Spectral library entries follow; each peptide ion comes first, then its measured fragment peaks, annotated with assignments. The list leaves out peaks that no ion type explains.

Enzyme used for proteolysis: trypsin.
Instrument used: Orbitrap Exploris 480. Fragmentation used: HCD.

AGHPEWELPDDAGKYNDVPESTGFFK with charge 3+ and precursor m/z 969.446
110.071 74 immonium H
120.081 24 immonium F
129.102 81 y1-H2O
136.075 13 immonium Y
147.113 10 y1
159.091 22 immonium W
186.124 21 internal GK
248.114 13 b3-H2O
266.124 72 b3
294.181 23 y2
413.182 10 internal PEW
498.271 9 y4
542.226 16 internal PEWE
584.270 10 internal PDDAGK
599.319 11 y5
655.308 20 internal PEWEL
686.351 9 y6
807.340 24 b7
830.411 18 y15²⁺
912.444 100 y8
920.426 38 b8
926.760 12 y24³⁺
963.769 9 precursor-NH3³⁺
993.958 19 y18²⁺
1011.511 25 y9
1050.492 9 y19²⁺
1126.547 10 y10
1240.583 24 y11
1247.533 13 b11
1318.563 12 b12
1321.108 25 y23²⁺
1375.590 11 b13
1403.646 28 y12
1986.902 22 y18
Assignment confidence: almost certain, 99%

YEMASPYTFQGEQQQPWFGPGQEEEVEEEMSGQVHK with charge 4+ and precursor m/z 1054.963
110.071 7 immonium H
120.080 9 immonium F
136.075 24 immonium Y
159.091 6 immonium W
256.144 20 internal PW-CO
257.124 13 internal QQ
265.118 14 a2
266.160 5 y2-H2O
284.139 28 internal PW
284.170 18 y2
290.116 5 internal MAS
293.112 35 b2
315.129 6 internal QGE
383.238 6 y3
424.152 14 b3
431.207 10 internal PWF
443.186 7 internal QGEQ
488.228 8 internal PWFG
495.188 7 b4
554.223 8 a5
564.209 7 b5-H2O
568.319 9 y5
582.220 13 b5
637.295 7 internal PYTFQ
655.350 15 y6
786.391 13 y7
810.360 9 y21³⁺
842.335 5 b7
915.435 12 y8
943.385 6 b8
971.426 30 y17²⁺
990.932 5 y18-H2O²⁺
999.936 51 y18²⁺
1044.475 14 y9
1073.470 36 y19²⁺
1166.509 12 y20²⁺
1173.516 21 y10
1206.031 8 y21-H2O²⁺
1206.529 14 y21-NH3²⁺
1215.036 100 y21²⁺
1218.510 5 b10
1270.556 10 y22-NH3²⁺
1272.584 10 y11
1401.628 7 y12
1530.671 7 y13
1659.709 7 y14
Assignment confidence: almost certain, 99%